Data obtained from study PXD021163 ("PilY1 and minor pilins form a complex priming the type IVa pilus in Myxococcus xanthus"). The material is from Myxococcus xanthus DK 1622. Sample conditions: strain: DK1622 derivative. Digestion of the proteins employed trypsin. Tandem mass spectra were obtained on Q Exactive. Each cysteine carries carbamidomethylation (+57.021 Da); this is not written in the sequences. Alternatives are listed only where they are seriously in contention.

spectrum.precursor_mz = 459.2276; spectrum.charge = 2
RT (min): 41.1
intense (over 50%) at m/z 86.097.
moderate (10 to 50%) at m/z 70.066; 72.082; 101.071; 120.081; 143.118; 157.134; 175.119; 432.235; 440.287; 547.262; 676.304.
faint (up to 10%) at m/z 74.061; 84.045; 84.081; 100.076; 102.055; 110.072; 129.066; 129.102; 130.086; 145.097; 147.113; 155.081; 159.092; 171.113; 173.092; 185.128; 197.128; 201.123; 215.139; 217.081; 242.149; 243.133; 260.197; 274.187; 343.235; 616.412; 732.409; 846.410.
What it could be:
- AGLEDAWR | 99%
Mods: none | Molecular formula: C40H60N12O13 | Theoretical neutral mass: 916.4403 Da | Cleavages seen: 6 of 7 | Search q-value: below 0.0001 | Order taken from the database: A6-W7
Identified fragments:
84.045  imm E-H2O
86.097  imm L/I
101.071  a2
102.055  imm E
129.066  b2
143.118  GL-CO internal
159.092  imm W
171.113  GL internal
175.119  y1
215.139  LE-CO internal
242.149  b3
243.133  LE internal
432.235  y3
547.262  y4
676.304  y5
846.410  y7